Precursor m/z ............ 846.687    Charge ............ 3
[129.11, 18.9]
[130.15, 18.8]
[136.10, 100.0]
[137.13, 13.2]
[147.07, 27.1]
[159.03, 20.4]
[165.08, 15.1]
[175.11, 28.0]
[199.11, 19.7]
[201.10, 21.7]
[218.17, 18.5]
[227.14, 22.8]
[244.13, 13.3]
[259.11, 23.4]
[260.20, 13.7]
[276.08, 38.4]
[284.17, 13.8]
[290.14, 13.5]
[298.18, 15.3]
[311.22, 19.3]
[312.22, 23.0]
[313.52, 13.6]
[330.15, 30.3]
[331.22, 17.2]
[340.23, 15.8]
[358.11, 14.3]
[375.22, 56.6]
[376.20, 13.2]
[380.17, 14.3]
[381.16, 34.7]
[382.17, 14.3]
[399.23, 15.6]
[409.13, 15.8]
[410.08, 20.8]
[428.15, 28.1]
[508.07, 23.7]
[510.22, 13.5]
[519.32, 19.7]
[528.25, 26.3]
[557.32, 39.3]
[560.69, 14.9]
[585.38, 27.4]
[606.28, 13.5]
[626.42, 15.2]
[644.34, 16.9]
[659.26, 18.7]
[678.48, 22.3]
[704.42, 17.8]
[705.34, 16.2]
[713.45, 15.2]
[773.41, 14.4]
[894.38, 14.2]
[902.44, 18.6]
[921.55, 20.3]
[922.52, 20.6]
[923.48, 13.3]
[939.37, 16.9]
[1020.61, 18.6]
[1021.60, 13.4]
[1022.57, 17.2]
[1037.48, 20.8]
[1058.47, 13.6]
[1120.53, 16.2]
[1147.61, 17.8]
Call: M[+15.9949]QVPTAEEMSSLT[+79.9663]PESS[+79.9663]PELAK (70%); alternatively M[+15.9949]QVPTAEEMSSLT[+79.9663]PES[+79.9663]SPELAK (10%); alternatively M[+15.9949]QVPTAEEMSS[+79.9663]LTPESS[+79.9663]PELAK (5%); alternatively M[+15.9949]QVPTAEEMS[+79.9663]SLTPESS[+79.9663]PELAK (5%)
The site of the modification is ambiguous.
Source protein: Serine/threonine-protein kinase BRSK1 (Brsk1, Q5RJI5); Residues: 571-592; Precursor neutral mass: 2537.039 Da
Explained peaks (best match):
  375.22 b3
  557.32 y5
  276.08 b2
  147.07 y1
  259.11 b2-NH3
  201.10 y2-NH3
  1037.48 y9
  519.32 y9(2+)
  129.11 y1-H2O
  902.44 b8
  218.17 y2
  704.42 y13-H3PO4(2+)
  1147.61 b21-H3PO4(2+)
  331.22 y3
  644.34 b6
  1120.53 y10-H3PO4 or b10
  713.45 y7-H3PO4
  560.69 y10-H3PO4(2+) or b10(2+)
  773.41 b7
  358.11 b3-NH3
  376.20 b3 M+1

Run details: Sample from Mus musculus. Tandem mass spectra were obtained on Orbitrap Fusion Lumos. Fragment masses are of low resolution, good to about 0.5 m/z.